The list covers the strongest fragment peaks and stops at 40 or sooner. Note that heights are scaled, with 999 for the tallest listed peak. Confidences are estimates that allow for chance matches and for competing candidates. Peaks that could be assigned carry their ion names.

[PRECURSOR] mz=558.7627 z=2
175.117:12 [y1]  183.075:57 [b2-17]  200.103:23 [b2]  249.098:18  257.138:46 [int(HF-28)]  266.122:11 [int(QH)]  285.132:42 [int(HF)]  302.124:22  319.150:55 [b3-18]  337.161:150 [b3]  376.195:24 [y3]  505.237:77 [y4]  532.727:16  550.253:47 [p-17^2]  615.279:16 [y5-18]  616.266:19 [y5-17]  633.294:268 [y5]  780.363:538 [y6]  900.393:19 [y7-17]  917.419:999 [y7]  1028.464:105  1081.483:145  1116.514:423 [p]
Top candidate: AQHFQENSR 0.99
Chemical formula: C46H69N17O16 | Monoisotopic mass: 1115.5108 Da | Error: +0.0 ppm | Intensity explained: 90% | Backbone bonds with an ion: 6 of 8 | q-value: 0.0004

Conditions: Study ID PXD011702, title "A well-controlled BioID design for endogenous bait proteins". Species sampled: Homo sapiens. The study develops a BioID proximity-labelling design for endogenous p53 in which a T2A-BirA* module is knocked into the TP53 locus and a base editor converts T2A cleavage into a p53-BirA* fusion, giving isogenic control and bait populations. Endogenous-design samples are compared with forced overexpression of p53-BirA* and parental controls by label-free quantification after doxorubicin treatment, in biological triplicate. Recorded for this sample: strain: HCT116; material: cells; treatment: doxorubicin and biotin; dose: doxorubicin 1 µM; biotin 50 µM; time: 24 h; medium: McCoy's 5A with dialyzed FBS; extract: streptavidin enrichment of biotinylated proteins. The protease here was trypsin. Run on Q Exactive. Processing: isotope clusters collapsed and converted to charge 1; other peaks left as measured.